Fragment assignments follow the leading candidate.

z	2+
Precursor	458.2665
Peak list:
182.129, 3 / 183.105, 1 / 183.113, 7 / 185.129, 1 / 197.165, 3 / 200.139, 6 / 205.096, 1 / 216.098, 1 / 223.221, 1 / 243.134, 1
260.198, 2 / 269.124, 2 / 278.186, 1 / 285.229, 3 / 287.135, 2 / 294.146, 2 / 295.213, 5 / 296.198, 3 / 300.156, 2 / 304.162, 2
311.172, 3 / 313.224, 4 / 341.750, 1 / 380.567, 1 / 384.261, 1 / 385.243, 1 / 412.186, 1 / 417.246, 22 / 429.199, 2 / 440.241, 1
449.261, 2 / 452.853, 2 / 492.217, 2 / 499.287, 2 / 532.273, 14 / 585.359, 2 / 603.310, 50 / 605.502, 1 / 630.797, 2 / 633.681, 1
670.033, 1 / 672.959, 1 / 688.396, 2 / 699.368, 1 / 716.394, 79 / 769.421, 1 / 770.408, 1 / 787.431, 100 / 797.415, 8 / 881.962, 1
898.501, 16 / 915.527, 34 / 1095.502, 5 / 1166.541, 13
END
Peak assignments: 304.16 = y2 +ER, 417.25 = y3 +L, 532.27 = y4 +D, 603.31 = y5 +A, 716.39 = y6 +I, 787.43 = y7 +A, 200.14 = b2 +KA, 313.22 = b3 +I, 384.26 = b4 +A, 499.29 = b5 +D, 287.14 = y2-NH3, 699.37 = y6-NH3, 769.42 = y7-H2O, 770.41 = y7-NH3, 182.13 = b2-H2O, 183.11 = b2-NH3, 295.21 = b3-H2O, 296.20 = b3-NH3, 285.23 = a3, 449.26 = p-H2O++, 915.53 = p, 185.13 = int(AI), 243.13 = int(LE), 300.16 = int(IAD), 429.20 = int(ADLE)
Best match: KAIADLER
Confidence in the match: 0.99
Runners-up: none found
PTMs: none
Elemental formula: C39H70N12O13
Calculated monoisotopic mass: 914.5185 Da
Precursor error: -0.1 ppm
Share of listed intensity explained: 81%
Cleavages seen: 6 of 7
Protein: DNA-directed RNA polymerase I subunit RPA49 (RPA49, Q01080)
Position in protein: 139-146
Organism: Saccharomyces cerevisiae
Precursor neutral mass: 914.518 Da
Stretches of unproven order: E7-R8

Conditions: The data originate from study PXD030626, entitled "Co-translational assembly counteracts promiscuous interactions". Species of origin: Saccharomyces cerevisiae. Conditions of this sample: material: affinity pull-down eluate. The protease here was trypsin. MS instrument: Orbitrap Fusion Lumos. Note that fragments of known charge are reported as if singly charged.